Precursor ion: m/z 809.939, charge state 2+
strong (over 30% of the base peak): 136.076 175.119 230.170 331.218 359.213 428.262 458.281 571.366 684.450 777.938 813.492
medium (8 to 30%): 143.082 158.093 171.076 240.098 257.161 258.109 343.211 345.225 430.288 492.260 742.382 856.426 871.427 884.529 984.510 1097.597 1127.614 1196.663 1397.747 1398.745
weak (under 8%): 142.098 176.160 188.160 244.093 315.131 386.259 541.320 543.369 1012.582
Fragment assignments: y1 175.119, y3 345.225, y4 492.260, b1 359.213, b2 458.281, b3 571.366, b4 684.450, b5 813.492, b6 884.529, b7 1012.582, b8 1127.614, y1-NH3 158.093, y2-NH3 257.161, y4-CH4SO 428.262, y7-CH4SO 742.382, y8-CH4SO 871.427, y9-CH4SO 984.510, y10-CH4SO 1097.597, y11-CH4SO 1196.663, a1 331.218, a2 430.288, a3 543.369, parent-CH4SO++ 777.938, QD internal 244.093, AQD internal 315.131, intact tag 230.170
Best match: [+229.1629]-EVLLEAQDM[+15.9949]AVR
Posterior probability: 99%
Modified residues: a TMT 6/10/11-plex tag on the N-terminus and oxidation on M9
Molecular formula: C66[13C]4H120N17[15N]O23S
Calculated monoisotopic mass: 1617.8599 Da
Explained intensity: 80%
Backbone bonds with an ion: 10 of 11
Source protein: Large ribosomal subunit protein uL22m (Mrpl22, Q8BU88)
Protein's organism: Mus musculus
Measured neutral mass: 1617.863 Da

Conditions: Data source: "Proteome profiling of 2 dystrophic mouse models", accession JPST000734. Sample species: Mus musculus. Sample conditions: strain: C57BL/6 background; material: tibialis anterior muscle; health: mixed: healthy and Duchenne muscular dystrophy models; multiplexed genotypes: wild type, mdx, mdx52 (3 mice each); fraction: IEF fraction 21. Enzymatic digestion was performed using trypsin. MS instrument: Q Exactive | fragmentation: HCD.